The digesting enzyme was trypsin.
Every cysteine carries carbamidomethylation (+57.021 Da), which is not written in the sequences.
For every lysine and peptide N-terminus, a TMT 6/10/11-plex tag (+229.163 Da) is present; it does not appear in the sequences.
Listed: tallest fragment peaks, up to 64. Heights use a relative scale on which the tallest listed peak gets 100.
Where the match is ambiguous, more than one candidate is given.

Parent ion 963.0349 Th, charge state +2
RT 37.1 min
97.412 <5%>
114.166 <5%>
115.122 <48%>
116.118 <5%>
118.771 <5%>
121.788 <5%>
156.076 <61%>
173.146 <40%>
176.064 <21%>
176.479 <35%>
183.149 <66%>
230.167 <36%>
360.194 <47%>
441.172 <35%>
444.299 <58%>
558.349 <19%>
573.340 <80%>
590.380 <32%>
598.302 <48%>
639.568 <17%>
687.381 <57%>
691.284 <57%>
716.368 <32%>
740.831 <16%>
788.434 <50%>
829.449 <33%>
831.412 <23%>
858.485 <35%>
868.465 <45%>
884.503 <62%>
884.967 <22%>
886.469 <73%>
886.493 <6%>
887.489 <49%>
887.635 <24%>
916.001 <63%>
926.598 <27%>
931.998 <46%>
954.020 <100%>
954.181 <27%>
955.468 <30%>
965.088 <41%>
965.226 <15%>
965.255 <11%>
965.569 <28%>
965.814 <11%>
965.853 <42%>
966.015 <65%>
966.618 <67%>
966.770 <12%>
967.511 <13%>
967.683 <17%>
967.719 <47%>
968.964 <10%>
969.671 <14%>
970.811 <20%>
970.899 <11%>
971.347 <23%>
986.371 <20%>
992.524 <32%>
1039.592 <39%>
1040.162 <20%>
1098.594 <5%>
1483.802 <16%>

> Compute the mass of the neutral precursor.
It comes to 1924.055 Da, via (m/z − 1.00728) × 2.

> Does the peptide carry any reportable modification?
None to report.

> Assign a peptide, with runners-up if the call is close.
TIENAQPILQIDNAR
Confidence in the match: very high
Other candidates: none found

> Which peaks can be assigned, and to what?
360.19  y3
716.37  y6
829.45  y7
1039.59  y9
444.30  b2
573.34  b3
687.38  b4
886.49  b6
868.47  b6-H2O
858.49  a6
954.02  p-H2O^2
230.17  tag ion